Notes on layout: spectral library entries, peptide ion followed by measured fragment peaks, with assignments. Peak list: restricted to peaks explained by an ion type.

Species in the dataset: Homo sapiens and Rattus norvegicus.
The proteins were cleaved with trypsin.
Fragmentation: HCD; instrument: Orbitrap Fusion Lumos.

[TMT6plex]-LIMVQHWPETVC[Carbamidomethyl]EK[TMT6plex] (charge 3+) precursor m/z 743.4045
1. 814.511	999 b5
2. 110.072	937 H immonium
3. 587.383	736 b3
4. 686.452	668 b4
5. 1091.568	449 y7
6. 159.093	434 W immonium
7. 230.172	423 tag ion
8. 376.278	417 y1
9. 665.354	364 y3
10. 456.341	337 b2
11. 343.256	211 b1
12. 865.470	185 y5
13. 786.516	157 a5
14. 764.422	134 y4
15. 505.322	126 y2
16. 227.104	123 internal PE
17. 328.152	111 internal PET
18. 296.153	98 internal HW-28
19. 476.289	97 b6(2+)
20. 994.513	85 y6
21. 658.457	81 a4
22. 951.571	80 b6
23. 310.142	77 internal PET-18
24. 101.072	76 Q immonium
25. 923.576	68 a6
26. 199.109	68 internal PE-28
27. 315.261	66 a1
28. 324.148	56 internal HW
29. 428.346	49 a2
30. 559.388	40 a3
31. 1073.555	35 y7-18
32. 1277.644	31 y8
Match probability: 99%

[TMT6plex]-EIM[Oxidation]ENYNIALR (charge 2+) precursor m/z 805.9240
1. 230.172	999 tag ion
2. 359.215	805 b1
3. 444.305	705 a2
4. 175.120	699 y1
5. 331.220	488 a1
6. 773.930	461 precursor-64(2+)
7. 798.424	457 b5-64
8. 136.077	337 Y immonium
9. 472.301	322 b2
10. 1188.642	289 y10-64
11. 863.479	260 y7
12. 555.338	201 b3-64
13. 684.382	195 b4-64
14. 961.489	175 b6-64
15. 158.093	142 y1-17
16. 992.521	141 y8
17. 974.512	135 y8-18
18. 271.179	127 y2-17
19. 359.240	124 y3
20. 569.344	108 y5-17
21. 862.422	104 b5
22. 586.371	80 y5
23. 749.433	78 y6
24. 342.216	75 y3-17
25. 619.336	74 b3
26. 392.159	74 internal NYN
27. 288.205	66 y2
28. 112.088	61 R-17 immonium
29. 846.451	59 y7-17
30. 1139.531	59 b7
Match probability: 99%